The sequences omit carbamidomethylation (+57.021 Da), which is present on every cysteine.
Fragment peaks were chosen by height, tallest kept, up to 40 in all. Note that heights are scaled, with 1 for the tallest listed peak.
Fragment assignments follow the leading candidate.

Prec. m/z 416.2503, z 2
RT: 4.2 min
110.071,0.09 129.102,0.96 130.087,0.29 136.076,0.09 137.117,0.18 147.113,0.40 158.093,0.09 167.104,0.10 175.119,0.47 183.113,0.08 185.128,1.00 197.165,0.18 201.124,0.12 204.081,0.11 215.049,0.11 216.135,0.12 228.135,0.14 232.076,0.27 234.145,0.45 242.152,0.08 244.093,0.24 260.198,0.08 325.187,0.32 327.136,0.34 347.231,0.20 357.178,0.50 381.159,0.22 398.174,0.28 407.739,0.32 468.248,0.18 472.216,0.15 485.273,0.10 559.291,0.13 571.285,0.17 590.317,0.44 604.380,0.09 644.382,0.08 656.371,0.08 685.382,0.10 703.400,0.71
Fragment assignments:
129.102,y1-H2O
130.087,y1-NH3
147.113,y1
216.135,y2-H2O
234.145,y2
347.231,y3
357.178,internal LNE
407.739,precursor-NH3^2
468.248,b4-NH3
485.273,b4
590.317,y5
703.400,y6
Best candidate: KLNEISK (secure, 98%)
Mods: none
Formula: C36H66N10O12
Calculated mass: 830.4862 Da
Precursor error: -0.1 ppm
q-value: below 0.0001
Residues whose order the peaks leave open: N3-E4

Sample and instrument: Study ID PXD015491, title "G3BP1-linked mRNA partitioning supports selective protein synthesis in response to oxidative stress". Organism: Homo sapiens. The digestion used trypsin. Acquisition details: instrument Orbitrap Fusion Lumos, fragmentation HCD.